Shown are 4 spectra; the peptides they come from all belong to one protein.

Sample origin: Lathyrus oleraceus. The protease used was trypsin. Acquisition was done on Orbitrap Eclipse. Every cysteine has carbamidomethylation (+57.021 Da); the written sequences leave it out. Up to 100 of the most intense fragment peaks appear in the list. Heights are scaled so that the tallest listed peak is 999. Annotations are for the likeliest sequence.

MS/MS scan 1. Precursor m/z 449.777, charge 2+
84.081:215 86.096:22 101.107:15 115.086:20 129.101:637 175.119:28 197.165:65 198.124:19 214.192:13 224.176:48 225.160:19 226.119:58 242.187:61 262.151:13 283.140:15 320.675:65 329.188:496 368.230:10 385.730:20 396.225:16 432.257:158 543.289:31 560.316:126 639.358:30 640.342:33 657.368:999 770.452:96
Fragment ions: 175.12: y1 +R | 262.15: y2 +S | 432.26: y4 +GL | 560.32: y5 +Q | 657.37: y6 +P | 329.19: y6++ | 770.45: y7 +L | 385.73: y7++ | 242.19: b2 +KL | 543.29: y5-NH3 | 639.36: y6-H2O | 640.34: y6-NH3 | 320.68: y6-NH3++ | 224.18: b2-H2O | 225.16: b2-NH3 | 101.11: a1 | 214.19: a2 | 198.12: internal PQ-CO | 226.12: internal PQ | 283.14: internal PQG | 396.23: internal LPQG | 84.08: imm. K-NH3 | 86.10: imm. L/I
Top hit: KLPQGLSR
Match confidence: 99%
Other candidates: none in contention

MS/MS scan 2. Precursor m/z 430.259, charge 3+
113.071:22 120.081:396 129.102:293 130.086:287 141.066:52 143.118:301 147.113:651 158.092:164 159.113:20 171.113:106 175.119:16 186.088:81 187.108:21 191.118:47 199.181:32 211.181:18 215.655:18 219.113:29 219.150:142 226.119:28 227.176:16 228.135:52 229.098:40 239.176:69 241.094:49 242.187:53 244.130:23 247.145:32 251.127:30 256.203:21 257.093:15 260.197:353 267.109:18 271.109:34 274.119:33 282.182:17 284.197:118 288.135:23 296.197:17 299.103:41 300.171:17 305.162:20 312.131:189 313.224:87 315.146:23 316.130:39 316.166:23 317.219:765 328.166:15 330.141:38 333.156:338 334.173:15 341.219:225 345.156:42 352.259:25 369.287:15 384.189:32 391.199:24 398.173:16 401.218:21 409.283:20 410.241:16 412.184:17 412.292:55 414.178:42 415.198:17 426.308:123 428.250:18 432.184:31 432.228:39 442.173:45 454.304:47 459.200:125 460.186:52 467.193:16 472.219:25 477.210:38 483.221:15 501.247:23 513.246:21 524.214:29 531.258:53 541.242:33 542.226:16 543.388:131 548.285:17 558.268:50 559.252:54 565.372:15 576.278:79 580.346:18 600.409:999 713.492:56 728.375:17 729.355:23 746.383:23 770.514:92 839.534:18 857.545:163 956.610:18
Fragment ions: 147.11: y1 +K | 260.20: y2 +I | 317.22: y3 +G | 159.11: y3++ | 215.66: y4++ +L | 543.39: y5 +L | 600.41: y6 +G | 713.49: y7 +L | 770.51: y8 +G | 857.55: y9 +S | 956.61: y10 +V | 186.09: b2 +NA | 333.16: b3 +F | 432.23: b4 +V | 576.28: b6 +SG | 746.38: b8 +LG | 129.10: y1-H2O | 130.09: y1-NH3 | 242.19: y2-H2O | 412.29: y4-H2O | 839.53: y9-H2O | 315.15: b3-H2O | 316.13: b3-NH3 | 415.20: b4-NH3 | 501.25: b5-H2O | 558.27: b6-H2O | 559.25: b6-NH3 | 728.38: b8-H2O | 729.36: b8-NH3 | 158.09: a2 | 305.16: a3 | 548.29: a6 | 143.12: internal GL-CO | 171.11: internal GL | 187.11: internal VS | 191.12: internal AF-CO | 199.18: internal LL-CO | 219.11: internal AF | 219.15: internal FV-CO | 226.12: internal VSG-H2O | 227.18: internal LL | 228.14: internal GLG | 244.13: internal VSG | 247.15: internal FV | 284.20: internal LGL | 341.22: internal GLGL | 391.20: internal FVSG | 120.08: imm. F
Top hit: NAFVSGLGLLGIK
Match confidence: 99%
Other candidates: none in contention

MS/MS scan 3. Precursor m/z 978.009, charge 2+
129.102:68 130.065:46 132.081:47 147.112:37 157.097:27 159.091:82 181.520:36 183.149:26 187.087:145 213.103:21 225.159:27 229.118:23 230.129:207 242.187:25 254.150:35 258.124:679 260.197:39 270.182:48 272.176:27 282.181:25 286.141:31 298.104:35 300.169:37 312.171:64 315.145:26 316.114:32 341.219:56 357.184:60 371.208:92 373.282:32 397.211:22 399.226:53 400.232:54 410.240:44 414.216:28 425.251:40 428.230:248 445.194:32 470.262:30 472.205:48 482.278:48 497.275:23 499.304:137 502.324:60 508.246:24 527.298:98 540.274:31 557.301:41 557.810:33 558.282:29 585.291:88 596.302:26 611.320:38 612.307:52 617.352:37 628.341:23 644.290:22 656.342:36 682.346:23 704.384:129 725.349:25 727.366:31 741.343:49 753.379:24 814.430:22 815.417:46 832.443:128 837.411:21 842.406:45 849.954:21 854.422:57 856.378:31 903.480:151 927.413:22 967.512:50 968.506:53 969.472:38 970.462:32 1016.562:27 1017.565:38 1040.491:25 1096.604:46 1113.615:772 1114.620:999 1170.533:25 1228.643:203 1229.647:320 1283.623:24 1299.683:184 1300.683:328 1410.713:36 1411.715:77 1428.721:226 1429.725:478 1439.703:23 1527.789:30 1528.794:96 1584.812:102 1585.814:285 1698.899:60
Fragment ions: 147.11: y1 +K | 260.20: y2 +L | 373.28: y3 +L | 502.32: y4 +E | 617.35: y5 +D | 704.38: y6 +S | 832.44: y7 +Q | 903.48: y8 +A | 1016.56: y9 +L | 1113.62: y10 +P | 1228.64: y11 +D | 1299.68: y12 +A | 1428.72: y13 +E | 1527.79: y14 +V | 1584.81: y15 +G | 258.12: b2 +AW | 371.21: b3 +L | 428.23: b4 +G | 527.30: b5 +V | 656.34: b6 +E | 842.41: b8 +AD | 129.10: y1-H2O | 242.19: y2-H2O | 814.43: y7-H2O | 815.42: y7-NH3 | 1410.71: y13-H2O | 230.13: a2 | 400.23: a4 | 499.30: a5 | 157.10: internal GV | 229.12: internal VE | 270.18: internal LGV | 272.18: internal WL-CO | 282.18: internal PLA | 286.14: internal GVE | 298.10: internal EAD-H2O | 300.17: internal WL | 316.11: internal EAD | 397.21: internal ADPL | 399.23: internal LGVE | 410.24: internal PLAQ | 445.19: internal SDEL | 497.28: internal PLAQS | 159.09: imm. W | 1114.62: y10 iso1
Top hit: AWLGVEADPLAQSDELLK
Match confidence: 99%
Other candidates: none in contention

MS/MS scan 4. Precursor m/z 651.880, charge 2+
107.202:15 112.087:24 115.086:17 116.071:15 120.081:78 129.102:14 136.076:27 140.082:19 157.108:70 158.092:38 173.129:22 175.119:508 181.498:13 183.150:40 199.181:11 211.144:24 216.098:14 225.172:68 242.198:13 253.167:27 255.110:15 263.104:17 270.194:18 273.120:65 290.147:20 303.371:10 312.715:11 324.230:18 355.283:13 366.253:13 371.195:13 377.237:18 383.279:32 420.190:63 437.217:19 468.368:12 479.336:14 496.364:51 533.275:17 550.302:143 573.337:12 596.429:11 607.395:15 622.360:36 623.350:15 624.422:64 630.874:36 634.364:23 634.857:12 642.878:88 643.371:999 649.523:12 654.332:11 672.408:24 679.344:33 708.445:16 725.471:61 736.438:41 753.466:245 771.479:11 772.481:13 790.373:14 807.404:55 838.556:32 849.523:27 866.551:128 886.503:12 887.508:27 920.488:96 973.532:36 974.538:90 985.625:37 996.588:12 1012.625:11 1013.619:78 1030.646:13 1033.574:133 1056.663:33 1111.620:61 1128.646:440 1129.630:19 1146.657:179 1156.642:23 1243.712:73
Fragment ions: 175.12: y1 +R | 290.15: y2 +D | 437.22: y3 +F | 550.30: y4 +L | 679.34: y5 +E | 807.40: y6 +Q | 920.49: y7 +L | 1033.57: y8 +I | 1146.66: y9 +I | 270.19: b2 +RI | 383.28: b3 +I | 496.36: b4 +L | 624.42: b5 +Q | 312.72: b5++ | 753.47: b6 +E | 377.24: b6++ | 866.55: b7 +L | 1013.62: b8 +F | 1128.65: b9 +D | 157.11: y1-H2O | 158.09: y1-NH3 | 273.12: y2-NH3 | 420.19: y3-NH3 | 533.28: y4-NH3 | 790.37: y6-NH3 | 1129.63: y9-NH3 | 253.17: b2-NH3 | 366.25: b3-NH3 | 479.34: b4-NH3 | 607.40: b5-NH3 | 736.44: b6-NH3 | 849.52: b7-NH3 | 996.59: b8-NH3 | 1111.62: b9-NH3 | 242.20: a2 | 355.28: a3 | 468.37: a4 | 596.43: a5 | 725.47: a6 | 838.56: a7 | 985.63: a8 | 642.88: p-H2O++ | 643.37: p-NH3++ | 263.10: internal FD | 371.20: internal LQE | 112.09: imm. R-NH3 | 120.08: imm. F
Top hit: RIILQELFDR
Match confidence: 99%
Other candidates: none in contention
Likely interfering peptide: GASISDVVEIVGR, charge 2, m/z 651.36; its peaks: 216.10: b3 | 573.34: y5 | 672.41: y6 | 771.48: y7 | 886.50: y8 | 973.53: y9

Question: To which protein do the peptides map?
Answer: Protein RETICULATA-RELATED 1, chloroplastic (KIW84_056920, A0A9D5ALS9, Pisum sativum).

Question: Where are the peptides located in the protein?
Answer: RIILQELFDR (166-175), KLPQGLSR (229-236), AWLGVEADPLAQSDELLK (444-461), NAFVSGLGLLGIK (483-495).

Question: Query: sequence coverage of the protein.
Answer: 9% (49 of 526 residues).